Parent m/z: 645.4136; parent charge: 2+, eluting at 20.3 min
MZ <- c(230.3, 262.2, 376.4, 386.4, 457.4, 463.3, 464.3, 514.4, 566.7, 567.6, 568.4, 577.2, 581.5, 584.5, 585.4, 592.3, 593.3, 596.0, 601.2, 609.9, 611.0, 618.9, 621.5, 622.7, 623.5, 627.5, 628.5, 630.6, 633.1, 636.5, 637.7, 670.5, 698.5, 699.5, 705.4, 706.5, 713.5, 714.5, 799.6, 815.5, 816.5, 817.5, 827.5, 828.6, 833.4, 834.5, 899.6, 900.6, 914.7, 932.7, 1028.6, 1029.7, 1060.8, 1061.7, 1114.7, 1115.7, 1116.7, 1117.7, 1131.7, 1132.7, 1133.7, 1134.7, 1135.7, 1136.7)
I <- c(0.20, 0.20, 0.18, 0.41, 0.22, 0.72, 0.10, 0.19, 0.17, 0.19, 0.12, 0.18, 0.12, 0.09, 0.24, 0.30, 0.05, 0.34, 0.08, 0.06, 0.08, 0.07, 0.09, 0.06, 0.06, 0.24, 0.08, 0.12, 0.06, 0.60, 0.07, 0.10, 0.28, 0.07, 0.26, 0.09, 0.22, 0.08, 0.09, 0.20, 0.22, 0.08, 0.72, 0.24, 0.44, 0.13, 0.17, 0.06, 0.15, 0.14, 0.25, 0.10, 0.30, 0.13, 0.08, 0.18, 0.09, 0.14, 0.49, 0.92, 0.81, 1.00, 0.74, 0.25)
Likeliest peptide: K[+229.1629]VGALESK[+229.1629]
Conf.: 0.80
Could also be: [+229.1629]-KVGALESK[+229.1629] (confidence 0.10)
Peaks accounted for, taking the likeliest candidate:
b6	827.5
y2	463.3
precursor-18^2	636.5
y6	833.4
y3	592.3
b5	698.5
y4	705.4
b4	585.4
b6 13C	828.6
b2	457.4
y6-17	816.5
y6-18	815.5
b3	514.4
y1	376.4
y7	932.7
y6 13C	834.5
a5	670.5
y2 13C	464.3
y4 13C	706.5
y6-17 13C	817.5
b5 13C	699.5
y3 13C	593.3

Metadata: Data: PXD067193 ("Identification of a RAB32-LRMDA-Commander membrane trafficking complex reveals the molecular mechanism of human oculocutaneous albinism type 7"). Sample organism: Homo sapiens. The study identifies LRMDA as a Commander (Retriever) binding protein that links Commander to RAB32, and tests its role in melanosome biogenesis and oculocutaneous albinism type 7. GFP-trap interactomes of GFP-LRMDA (wild type and point mutants) versus GFP in RPE1-hTERT cells, and of GFP-VPS26C in MNT1 melanocytes, were quantified with TMT multiplexed proteomics. The sample: material: GFP-trap pulldown from cultured cells; treatment: GFP-trap pull-down; method: TMT 10plex, high-pH fractionated, SPS-MS3, Proteome Discoverer result file. Enzyme: trypsin. Fragmentation used: CID. The fragment scans are low resolution (about ±0.5 m/z).